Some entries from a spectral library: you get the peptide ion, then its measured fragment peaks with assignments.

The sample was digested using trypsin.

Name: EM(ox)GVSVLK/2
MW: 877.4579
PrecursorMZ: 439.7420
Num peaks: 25
84.085 44
130.090 35 y1-NH3+
147.115 57 y1+
167.085 43
195.079 65
259.082 43 b2-H2O+
260.199 43 y2+
288.207 24
301.129 22
309.138 22
316.100 43 b3-H2O+
325.196 54
337.157 22
359.277 22 y3+
375.215 22 y7++
381.233 22
387.178 32
411.247 22
433.254 22
446.299 33 y4+
476.311 22
548.282 100
602.405 22 y6+
619.303 22 b6+
704.433 22
Certainty: highly likely

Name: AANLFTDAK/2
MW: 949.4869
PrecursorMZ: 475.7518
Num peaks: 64
84.085 30
86.102 30
87.058 30 immonium N
101.104 10 immonium K
104.054 10
110.075 30
115.088 40 a2+
120.082 60 immonium F
129.106 30 y1-H2O+
130.090 50 y1-NH3+
130.105 30
136.080 30
143.081 20 b2+
147.113 30 y1+
169.058 20
183.117 30
183.155 20
186.093 30
189.090 20
200.144 70
201.125 20 y2-NH3+
211.108 20
216.138 20
217.089 30
217.128 20
218.152 100 y2+
231.107 20
231.119 30
233.166 20
239.109 20 b3-H2O+
243.152 20
244.163 20
244.180 20
249.100 20
254.161 40
257.134 30 b3+
259.104 20
270.165 20
285.134 20
315.166 30 y3-H2O+
316.164 30
330.186 40
333.174 30 y3+
340.131 20
346.143 20
364.138 20
370.208 20 b4+
375.201 20 internal-NLF
375.223 20
401.215 20
414.203 30
416.213 20 y4-H2O+
434.229 50 y4+
435.179 20
459.222 20
472.245 20
563.278 30 y5-H2O+
563.298 20
581.299 50 y5+
581.320 30
694.376 40 y6+
791.375 20 y7-NH3+
808.404 30 y7+
879.421 20
Certainty: almost certain